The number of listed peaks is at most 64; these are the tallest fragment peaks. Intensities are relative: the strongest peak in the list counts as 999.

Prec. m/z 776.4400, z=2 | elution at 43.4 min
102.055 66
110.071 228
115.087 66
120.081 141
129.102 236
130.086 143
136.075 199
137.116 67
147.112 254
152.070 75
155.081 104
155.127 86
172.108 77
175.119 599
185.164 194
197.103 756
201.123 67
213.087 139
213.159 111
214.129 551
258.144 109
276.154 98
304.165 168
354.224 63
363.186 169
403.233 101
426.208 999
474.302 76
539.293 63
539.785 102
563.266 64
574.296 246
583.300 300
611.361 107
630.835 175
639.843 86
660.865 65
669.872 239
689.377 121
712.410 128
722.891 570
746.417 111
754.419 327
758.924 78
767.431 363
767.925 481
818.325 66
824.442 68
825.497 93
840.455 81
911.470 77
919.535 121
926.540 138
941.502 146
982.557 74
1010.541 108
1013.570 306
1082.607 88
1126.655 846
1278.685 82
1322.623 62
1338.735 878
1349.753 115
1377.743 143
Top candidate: GRPDLSTLTHSIVR - fairly confident
Share of listed intensity explained: 69%
Protein match: HIRA-interacting protein 3 (HIRIP3, Q9BW71)
Protein positions: 17-30
Organism: Homo sapiens
Measured neutral mass: 1550.865 Da
Fragment assignments: {"426.21": "b4+", "1338.74": "y12+", "1126.66": "y10+", "197.10": "b2-NH3+", "175.12": "y1+", "214.13": "b2+", "767.93": "p-NH3++", "767.43": "p-H2O++", "1013.57": "y9+", "583.30": "b11++", "574.30": "b11-H2O++", "669.87": "y12++", "110.07": "H immonium", "185.16": "IV-CO internal", "630.84": "b12-H2O++", "941.50": "b9+", "1377.74": "b13+", "213.09": "PD internal", "926.54": "y8+", "712.41": "y6+", "689.38": "b13++", "1349.75": "a13+", "213.16": "IV internal", "611.36": "y5+", "539.79": "b10++", "825.50": "y7+", "639.84": "b12++", "1278.69": "b12+", "840.46": "b8+", "474.30": "y4+", "201.12": "LS internal", "660.87": "y12-H2O++", "539.29": "b5+"}

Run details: The sample originates from Homo sapiens. The study maps arginine methylation sites across the human proteome in HEK293 cells. Methyl-arginine peptides were enriched from lysates prepared with guanidine hydrochloride or RIPA buffer in two experiments, each fractionated into 14 fractions. SILAC experiments compared knockdown of PRMT1, PRMT4 or PRMT5, or treatment with an EPZ PRMT inhibitor, against control cells at proteome and methyl-peptide level. The sample: strain: HEK293; material: cells; extract: total proteome; method: SILAC labelling; fraction: 03. The protein sample was treated with trypsin for digestion. Method used for fragmentation: HCD.